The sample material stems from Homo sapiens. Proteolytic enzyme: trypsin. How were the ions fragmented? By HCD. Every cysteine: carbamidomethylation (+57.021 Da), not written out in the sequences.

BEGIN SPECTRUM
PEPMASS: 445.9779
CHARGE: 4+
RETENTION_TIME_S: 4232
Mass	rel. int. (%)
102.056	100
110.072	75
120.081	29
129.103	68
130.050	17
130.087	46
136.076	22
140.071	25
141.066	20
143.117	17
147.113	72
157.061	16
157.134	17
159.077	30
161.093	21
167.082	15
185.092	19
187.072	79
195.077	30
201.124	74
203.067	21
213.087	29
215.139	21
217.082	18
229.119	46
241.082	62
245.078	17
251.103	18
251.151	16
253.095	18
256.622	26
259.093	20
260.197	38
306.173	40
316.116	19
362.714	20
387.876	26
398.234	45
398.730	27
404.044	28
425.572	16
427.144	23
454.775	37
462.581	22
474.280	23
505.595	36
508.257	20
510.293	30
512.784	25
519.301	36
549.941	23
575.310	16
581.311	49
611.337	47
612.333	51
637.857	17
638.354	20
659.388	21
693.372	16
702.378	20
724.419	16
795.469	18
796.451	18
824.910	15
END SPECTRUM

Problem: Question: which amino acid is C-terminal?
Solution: Lysine, K.

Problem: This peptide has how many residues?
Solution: 16 residues in total.

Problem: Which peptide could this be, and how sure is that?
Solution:
#1 EEEGIGEELAIHNRGK, probability 0.99

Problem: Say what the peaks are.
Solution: 147.11 is y1+; 474.28 is y4+; 611.34 is y5+; 306.17 is y5++; 724.42 is y6+; 362.71 is y6++; 398.23 is y7++; 454.78 is y8++; 519.30 is y9++; 612.33 is y11++; 259.09 is b2+; 129.10 is y1-H2O+; 130.09 is y1-NH3+; 510.29 is y9-H2O++; 575.31 is y10-NH3++; 241.08 is b2-H2O+; 427.14 is b4-H2O+; 102.06 is a1+; 316.12 is int EEG; 110.07 is Imm-H

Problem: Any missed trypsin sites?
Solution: 1, namely after R14.

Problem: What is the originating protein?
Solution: Craniofacial development protein 1 (CFDP1, Q9UEE9), residues 253 to 268.

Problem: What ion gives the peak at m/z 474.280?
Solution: The signal at m/z 474.280 corresponds to y4+, namely the last 4 residues (NRGK), charge 1+.

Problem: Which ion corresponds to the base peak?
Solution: At m/z 102.056 the ion is a1+, which denotes the first residue (E), charge 1+, minus CO.